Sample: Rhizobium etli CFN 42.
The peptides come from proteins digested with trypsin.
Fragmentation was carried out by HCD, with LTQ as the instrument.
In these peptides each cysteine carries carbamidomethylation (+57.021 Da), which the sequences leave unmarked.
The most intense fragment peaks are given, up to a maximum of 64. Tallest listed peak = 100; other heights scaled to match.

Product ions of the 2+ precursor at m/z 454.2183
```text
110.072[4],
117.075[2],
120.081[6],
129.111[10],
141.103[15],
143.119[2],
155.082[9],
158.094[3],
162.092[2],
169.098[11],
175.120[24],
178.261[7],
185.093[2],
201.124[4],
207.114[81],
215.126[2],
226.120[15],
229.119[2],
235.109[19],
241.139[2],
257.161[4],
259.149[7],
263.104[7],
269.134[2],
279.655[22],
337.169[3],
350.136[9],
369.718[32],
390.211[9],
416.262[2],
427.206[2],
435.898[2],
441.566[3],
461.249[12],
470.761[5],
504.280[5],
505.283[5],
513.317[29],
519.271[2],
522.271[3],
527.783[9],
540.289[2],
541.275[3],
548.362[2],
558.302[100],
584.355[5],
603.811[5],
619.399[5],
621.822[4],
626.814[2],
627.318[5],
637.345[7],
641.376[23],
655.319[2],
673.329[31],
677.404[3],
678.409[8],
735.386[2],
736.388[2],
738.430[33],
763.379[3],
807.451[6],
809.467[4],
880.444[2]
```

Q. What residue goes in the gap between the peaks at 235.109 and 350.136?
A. A gap of 115.027 fits aspartate (D), residue mass 115.027.

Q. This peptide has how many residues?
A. 8 amino acid residues.

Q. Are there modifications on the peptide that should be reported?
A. Nope.

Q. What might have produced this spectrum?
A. SFDPASQR
Confidence in the match: very high, 99%

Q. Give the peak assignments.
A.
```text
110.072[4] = ?,
117.075[2] = ?,
120.081[6] = immonium F,
129.111[10] = ?,
141.103[15] = int. PA-CO,
143.119[2] = ?,
155.082[9] = ?,
158.094[3] = y1-NH3+,
162.092[2] = ?,
169.098[11] = int. PA,
175.120[24] = y1+,
178.261[7] = ?,
185.093[2] = ?,
201.124[4] = ?,
207.114[81] = a2+,
215.126[2] = ?,
226.120[15] = ?,
229.119[2] = ?,
235.109[19] = b2+,
241.139[2] = ?,
257.161[4] = ?,
259.149[7] = ?,
263.104[7] = int. FD,
269.134[2] = ?,
279.655[22] = y5++,
337.169[3] = y6++,
350.136[9] = b3+,
369.718[32] = ?,
390.211[9] = y3+,
416.262[2] = ?,
427.206[2] = ?,
435.898[2] = ?,
441.566[3] = ?,
461.249[12] = y4+,
470.761[5] = ?,
504.280[5] = ?,
505.283[5] = ?,
513.317[29] = ?,
519.271[2] = ?,
522.271[3] = ?,
527.783[9] = ?,
540.289[2] = y5-H2O+,
541.275[3] = y5-NH3+,
548.362[2] = ?,
558.302[100] = y5+,
584.355[5] = ?,
603.811[5] = ?,
619.399[5] = ?,
621.822[4] = ?,
626.814[2] = ?,
627.318[5] = ?,
637.345[7] = ?,
641.376[23] = ?,
655.319[2] = y6-H2O+,
673.329[31] = y6+,
677.404[3] = ?,
678.409[8] = ?,
735.386[2] = ?,
736.388[2] = ?,
738.430[33] = ?,
763.379[3] = ?,
807.451[6] = ?,
809.467[4] = ?,
880.444[2] = ?
```

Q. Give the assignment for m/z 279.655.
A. m/z 279.655 is assigned as y5++, that is, the last 5 residues (PASQR), charge 2+.

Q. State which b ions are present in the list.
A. b2 and b3.

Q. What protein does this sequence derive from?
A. Transcription-repair-coupling factor (mfd, Q2K8F7), residues 198 to 205.

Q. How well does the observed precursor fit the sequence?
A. The deviation from the calculated m/z of 454.2170 is +2.8 ppm.